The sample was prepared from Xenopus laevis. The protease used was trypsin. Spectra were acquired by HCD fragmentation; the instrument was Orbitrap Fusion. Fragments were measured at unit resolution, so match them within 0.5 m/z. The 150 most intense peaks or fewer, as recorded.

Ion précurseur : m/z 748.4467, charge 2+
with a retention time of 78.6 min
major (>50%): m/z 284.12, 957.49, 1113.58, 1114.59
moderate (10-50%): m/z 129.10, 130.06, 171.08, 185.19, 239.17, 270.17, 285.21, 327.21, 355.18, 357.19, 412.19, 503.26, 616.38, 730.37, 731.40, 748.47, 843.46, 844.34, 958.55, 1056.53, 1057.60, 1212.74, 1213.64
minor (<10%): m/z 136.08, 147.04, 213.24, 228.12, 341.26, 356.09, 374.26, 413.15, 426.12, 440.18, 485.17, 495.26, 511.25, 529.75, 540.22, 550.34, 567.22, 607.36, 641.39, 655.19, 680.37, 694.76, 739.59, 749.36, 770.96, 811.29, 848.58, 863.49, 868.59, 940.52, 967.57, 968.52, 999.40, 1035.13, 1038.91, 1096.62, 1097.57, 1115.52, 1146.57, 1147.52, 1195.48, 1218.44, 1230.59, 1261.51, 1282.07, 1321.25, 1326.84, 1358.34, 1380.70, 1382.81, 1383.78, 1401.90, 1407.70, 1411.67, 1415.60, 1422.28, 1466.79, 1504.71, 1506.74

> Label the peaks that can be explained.
mz,ion
147.04,y_1 +K
374.26,y_3 +QV
503.26,y_4 +E
616.38,y_5 +L
730.37,y_6 +N
843.46,y_7 +L
957.49,y_8 +N
1056.53,y_9 +V
1113.58,y_10 +G
1212.74,y_11 +V
1382.81,y_13 +GL
171.08,b_2 +LG
284.12,b_3 +L
440.18,b_5 +VG
129.10,y_1-H2O
228.12,y_2-H2O
357.19,y_3-NH3
485.17,y_4-H2O
940.52,y_8-NH3
1096.62,y_10-NH3
863.49,b_9-NH3
355.18,a_4
412.19,a_5
511.25,a_6
739.59,prec-H2O²⁺
731.40,y_6 isotope
844.34,y_7 isotope
958.55,y_8 isotope
1057.60,y_9 isotope
1114.59,y_10 isotope
1213.64,y_11 isotope
1383.78,y_13 isotope

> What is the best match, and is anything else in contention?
{"LGLVGVNLNLEQVK": "near certain, 99%"}

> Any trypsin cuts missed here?
It has none.

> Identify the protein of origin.
ATP-citrate synthase (acly.L, A0A8J0TTH1), residues 69 to 82; the same sequence is also encoded elsewhere (other genes: 2).